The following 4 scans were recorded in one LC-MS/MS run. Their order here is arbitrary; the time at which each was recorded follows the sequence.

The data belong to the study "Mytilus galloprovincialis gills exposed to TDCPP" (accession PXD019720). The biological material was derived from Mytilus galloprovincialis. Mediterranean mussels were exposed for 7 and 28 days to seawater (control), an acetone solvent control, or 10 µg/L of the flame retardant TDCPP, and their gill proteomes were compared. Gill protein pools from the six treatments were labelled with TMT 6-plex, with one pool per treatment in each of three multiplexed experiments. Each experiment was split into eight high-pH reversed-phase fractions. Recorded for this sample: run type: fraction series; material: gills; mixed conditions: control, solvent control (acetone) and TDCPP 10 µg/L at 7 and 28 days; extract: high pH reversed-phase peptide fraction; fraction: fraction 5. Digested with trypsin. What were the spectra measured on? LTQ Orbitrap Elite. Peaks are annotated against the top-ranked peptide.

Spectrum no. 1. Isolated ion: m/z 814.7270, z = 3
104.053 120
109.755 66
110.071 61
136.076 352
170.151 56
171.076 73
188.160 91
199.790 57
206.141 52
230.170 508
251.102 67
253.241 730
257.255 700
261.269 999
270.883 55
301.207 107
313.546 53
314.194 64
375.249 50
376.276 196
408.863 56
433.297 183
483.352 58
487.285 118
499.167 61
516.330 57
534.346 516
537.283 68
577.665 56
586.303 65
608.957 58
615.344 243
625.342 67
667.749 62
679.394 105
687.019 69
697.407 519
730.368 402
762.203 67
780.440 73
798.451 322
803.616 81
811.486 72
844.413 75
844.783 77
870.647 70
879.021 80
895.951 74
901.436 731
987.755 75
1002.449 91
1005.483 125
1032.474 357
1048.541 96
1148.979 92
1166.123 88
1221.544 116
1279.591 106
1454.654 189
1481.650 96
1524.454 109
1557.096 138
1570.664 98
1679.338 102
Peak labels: [(376.276, "y1 +K[TMT6plex]"), (433.297, "y2 +G"), (534.346, "y3 +T"), (697.407, "y4 +Y"), (798.451, "y5 +T"), (1048.541, "y7 +SY"), (301.207, "b1 +[TMT6plex]-A"), (487.285, "b2 +W"), (615.344, "b3 +Q"), (730.368, "b4 +N[Deamidated]"), (844.413, "b6 +GG"), (901.436, "b7 +G"), (1032.474, "b8 +M"), (1481.650, "b13"), (516.330, "y3-18"), (679.394, "y4-18"), (780.440, "y5-18"), (251.102, "int. SY"), (104.053, "imm. M"), (136.076, "imm. Y"), (230.170, "tag ion")]
Suggested sequence: [TMT6plex]-AWQN[Deamidated]GGGMTSSSSYTYTGK[TMT6plex] [99%]
tR = 126.6 min

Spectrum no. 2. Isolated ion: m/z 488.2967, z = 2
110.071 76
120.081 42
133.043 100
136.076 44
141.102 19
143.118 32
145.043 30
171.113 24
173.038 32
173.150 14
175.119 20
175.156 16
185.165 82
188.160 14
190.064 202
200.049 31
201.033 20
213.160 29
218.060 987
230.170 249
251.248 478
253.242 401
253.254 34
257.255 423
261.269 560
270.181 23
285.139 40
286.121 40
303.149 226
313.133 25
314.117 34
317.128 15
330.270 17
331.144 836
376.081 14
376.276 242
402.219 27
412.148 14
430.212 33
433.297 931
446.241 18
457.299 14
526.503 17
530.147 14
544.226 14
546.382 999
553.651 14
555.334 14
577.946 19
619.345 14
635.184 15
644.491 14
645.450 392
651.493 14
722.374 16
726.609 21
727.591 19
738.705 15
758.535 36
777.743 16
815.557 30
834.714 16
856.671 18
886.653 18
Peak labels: [(376.276, "y1 +K[TMT6plex]"), (433.297, "y2 +G"), (546.382, "y3 +I"), (645.450, "y4 +V"), (758.535, "y5 +L"), (815.557, "y6 +G"), (218.060, "b2 +C[Carbamidomethyl]G"), (331.144, "b3 +L"), (430.212, "b4 +V"), (200.049, "b2-18"), (313.133, "b3-18"), (133.043, "a1"), (190.064, "a2"), (303.149, "a3"), (402.219, "a4"), (143.118, "int. GL-28"), (171.113, "int. GL"), (185.165, "int. LV-28"), (213.160, "int. LV"), (270.181, "int. GLV"), (230.170, "tag ion")]
Suggested sequence: C[Carbamidomethyl]GLVIGK[TMT6plex] [99%]
tR = 83.7 min

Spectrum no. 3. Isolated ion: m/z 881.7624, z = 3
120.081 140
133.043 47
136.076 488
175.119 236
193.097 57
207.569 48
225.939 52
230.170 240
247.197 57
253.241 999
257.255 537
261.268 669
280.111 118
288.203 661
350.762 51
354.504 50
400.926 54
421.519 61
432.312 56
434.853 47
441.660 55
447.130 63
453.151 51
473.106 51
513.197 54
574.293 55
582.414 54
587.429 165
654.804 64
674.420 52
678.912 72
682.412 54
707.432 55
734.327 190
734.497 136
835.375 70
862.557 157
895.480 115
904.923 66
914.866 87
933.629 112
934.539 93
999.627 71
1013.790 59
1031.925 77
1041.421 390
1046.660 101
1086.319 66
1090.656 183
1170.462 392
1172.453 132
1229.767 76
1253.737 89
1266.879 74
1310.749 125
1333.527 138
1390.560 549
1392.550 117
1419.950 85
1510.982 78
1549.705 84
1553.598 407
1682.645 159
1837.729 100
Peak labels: [(175.119, "y1 +R"), (288.203, "y2 +L"), (574.293, "y5 +GND"), (734.327, "y6 +C[Carbamidomethyl]"), (1041.421, "y8 +C[Carbamidomethyl]F"), (1170.462, "y9 +E"), (1333.527, "y10 +Y"), (1390.560, "y11 +G"), (1553.598, "y12 +Y"), (1682.645, "y13 +E"), (587.429, "b1 +[TMT6plex]-K[TMT6plex]"), (734.497, "b2 +F"), (862.557, "b4 +AG"), (1090.656, "b6 +VE"), (1253.737, "b7 +Y"), (1310.749, "b8 +G"), (447.130, "int. C[Carbamidomethyl]GND"), (513.197, "int. EYGY"), (120.081, "imm. F"), (133.043, "imm. C(cam)"), (136.076, "imm. Y"), (230.170, "tag ion")]
Suggested sequence: [TMT6plex]-K[TMT6plex]FAGVEYGYEC[Carbamidomethyl]FC[Carbamidomethyl]GNDLR [99%]
tR = 140.9 min

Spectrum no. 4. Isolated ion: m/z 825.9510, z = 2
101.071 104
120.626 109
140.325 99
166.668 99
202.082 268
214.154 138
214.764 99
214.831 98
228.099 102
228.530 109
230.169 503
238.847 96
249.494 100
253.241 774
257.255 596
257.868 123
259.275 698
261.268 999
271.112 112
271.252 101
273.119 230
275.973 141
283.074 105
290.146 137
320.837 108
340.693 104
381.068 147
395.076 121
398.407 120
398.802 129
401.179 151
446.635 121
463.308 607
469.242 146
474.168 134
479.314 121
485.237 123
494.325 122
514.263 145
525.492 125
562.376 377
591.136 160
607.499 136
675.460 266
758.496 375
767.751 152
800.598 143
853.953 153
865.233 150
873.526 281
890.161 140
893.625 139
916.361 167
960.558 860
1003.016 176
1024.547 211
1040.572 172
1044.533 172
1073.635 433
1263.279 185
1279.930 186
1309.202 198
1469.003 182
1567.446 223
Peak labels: [(463.308, "y2 +SK[TMT6plex]"), (562.376, "y3 +V"), (675.460, "y4 +I"), (1024.547, "y7 +SDM[Oxidation]"), (202.082, "b3 +SGG"), (273.119, "b4 +A"), (401.179, "b5 +Q"), (514.263, "b6 +L"), (758.496, "y5-64"), (873.526, "y6-64"), (960.558, "y7-64"), (1073.635, "y8-64"), (101.071, "imm. Q"), (230.169, "tag ion")]
Suggested sequence: SGGAQLLSDM[Oxidation]IVSK[TMT6plex] [99%]
tR = 117.7 min